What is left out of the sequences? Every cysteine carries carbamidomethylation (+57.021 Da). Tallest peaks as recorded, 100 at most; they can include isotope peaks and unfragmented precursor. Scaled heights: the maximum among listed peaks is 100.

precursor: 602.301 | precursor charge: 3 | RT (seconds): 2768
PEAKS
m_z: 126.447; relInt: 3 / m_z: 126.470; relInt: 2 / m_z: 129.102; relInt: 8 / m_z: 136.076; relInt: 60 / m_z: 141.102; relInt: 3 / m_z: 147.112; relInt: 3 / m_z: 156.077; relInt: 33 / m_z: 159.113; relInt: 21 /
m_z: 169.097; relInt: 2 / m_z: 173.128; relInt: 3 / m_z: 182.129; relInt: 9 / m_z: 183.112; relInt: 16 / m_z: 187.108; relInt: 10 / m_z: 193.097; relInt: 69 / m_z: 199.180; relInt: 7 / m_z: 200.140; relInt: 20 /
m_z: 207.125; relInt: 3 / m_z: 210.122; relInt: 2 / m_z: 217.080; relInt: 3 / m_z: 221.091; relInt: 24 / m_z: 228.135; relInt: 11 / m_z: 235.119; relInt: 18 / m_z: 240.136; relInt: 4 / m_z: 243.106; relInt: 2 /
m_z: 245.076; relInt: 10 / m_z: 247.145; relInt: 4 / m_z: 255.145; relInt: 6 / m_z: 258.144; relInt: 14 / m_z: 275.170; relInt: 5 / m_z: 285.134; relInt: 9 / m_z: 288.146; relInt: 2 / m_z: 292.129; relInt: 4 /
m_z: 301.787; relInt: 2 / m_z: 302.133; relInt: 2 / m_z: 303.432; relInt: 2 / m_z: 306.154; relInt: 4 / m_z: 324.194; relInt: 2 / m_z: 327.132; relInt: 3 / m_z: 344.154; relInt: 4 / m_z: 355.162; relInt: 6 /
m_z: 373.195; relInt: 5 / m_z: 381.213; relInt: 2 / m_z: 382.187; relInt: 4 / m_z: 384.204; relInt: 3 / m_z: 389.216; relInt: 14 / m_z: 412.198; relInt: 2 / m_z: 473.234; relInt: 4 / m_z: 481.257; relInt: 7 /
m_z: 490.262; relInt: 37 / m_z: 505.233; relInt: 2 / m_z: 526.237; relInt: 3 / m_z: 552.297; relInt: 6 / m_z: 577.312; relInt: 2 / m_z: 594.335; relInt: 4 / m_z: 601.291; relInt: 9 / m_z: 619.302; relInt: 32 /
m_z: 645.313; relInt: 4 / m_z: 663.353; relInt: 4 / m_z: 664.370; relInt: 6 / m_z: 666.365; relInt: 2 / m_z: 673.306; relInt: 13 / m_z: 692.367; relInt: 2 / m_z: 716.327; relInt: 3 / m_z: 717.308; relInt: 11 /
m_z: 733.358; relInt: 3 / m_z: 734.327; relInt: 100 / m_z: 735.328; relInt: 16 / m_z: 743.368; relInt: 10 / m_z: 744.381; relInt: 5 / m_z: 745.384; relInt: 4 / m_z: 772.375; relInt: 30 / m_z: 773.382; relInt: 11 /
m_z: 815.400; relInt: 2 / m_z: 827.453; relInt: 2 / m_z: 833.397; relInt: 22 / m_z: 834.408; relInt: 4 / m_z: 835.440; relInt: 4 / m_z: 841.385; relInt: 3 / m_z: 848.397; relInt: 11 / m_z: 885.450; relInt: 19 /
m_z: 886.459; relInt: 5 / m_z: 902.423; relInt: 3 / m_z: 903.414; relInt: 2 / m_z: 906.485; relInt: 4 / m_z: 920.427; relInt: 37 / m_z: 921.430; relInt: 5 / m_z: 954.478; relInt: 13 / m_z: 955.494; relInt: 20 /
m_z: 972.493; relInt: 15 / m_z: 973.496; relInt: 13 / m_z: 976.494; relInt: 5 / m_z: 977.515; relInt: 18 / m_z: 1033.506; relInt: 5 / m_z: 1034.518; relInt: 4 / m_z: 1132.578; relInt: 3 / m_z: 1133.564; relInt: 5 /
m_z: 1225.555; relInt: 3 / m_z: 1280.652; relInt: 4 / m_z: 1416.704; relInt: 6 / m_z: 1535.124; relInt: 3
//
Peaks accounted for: 147.112 -> y1; 275.170 -> y2; 389.216 -> y3; 490.262 -> y4; 619.302 -> y5; 734.327 -> y6; 833.397 -> y7; 920.427 -> y8; 1033.506 -> y9; 1132.578 -> y10; 1416.704 -> y12; 221.091 -> b2; 292.129 -> b3; 526.237 -> b5; 673.306 -> b6; 772.375 -> b7; 885.450 -> b8; 972.493 -> b9; 129.102 -> y1-H2O; 258.144 -> y2-NH3; 473.234 -> y4-NH3; 716.327 -> y6-H2O; 717.308 -> y6-NH3; 902.423 -> y8-H2O; 954.478 -> b9-H2O; 193.097 -> a2; 645.313 -> a6; 744.381 -> a7; 141.102 -> internal-AP-CO; 159.113 -> internal-SV-CO; 169.097 -> internal-AP; 187.108 -> internal-SV; 207.125 -> internal-PH-CO; 217.080 -> internal-DE-CO; 235.119 -> internal-PH; 243.106 -> internal-NQ; 245.076 -> internal-DE; 247.145 -> internal-FV; 285.134 -> internal-HF; 302.133 -> internal-SVD; 306.154 -> internal-APH; 344.154 -> internal-TNQ; 382.187 -> internal-PHF; 384.204 -> internal-HFV; 481.257 -> internal-PHFV; 594.335 -> internal-PHFVL; 136.076 -> Y immonium; 735.328 -> y6 isotope; 745.384 -> a7 isotope; 773.382 -> b7 isotope; 886.459 -> b8 isotope; 921.430 -> y8 isotope; 973.496 -> b9 isotope; 1034.518 -> y9 isotope
Best hit: GYAPHFVLSVDETNQK, 99%
Modified residues: none | Formula: C81H121N21O26 | Calculated mass: 1803.8792 Da | Explained intensity: 72% | Backbone bonds with an ion: 14 of 15 | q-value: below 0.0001 | Protein's organism: Sordaria macrospora | Order not shown by the fragments: G1-Y2

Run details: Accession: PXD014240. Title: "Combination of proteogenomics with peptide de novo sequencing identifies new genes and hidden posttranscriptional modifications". The sample under study is from Sordaria macrospora. Conditions of this sample: strain: R19027 (wild type); genotype: wild type; genome: PRJNA391581; material: mycelium; time: 7 days; medium: BMM liquid medium; method: trypsin digestion, pH 8. Peptides were produced with trypsin as the protease.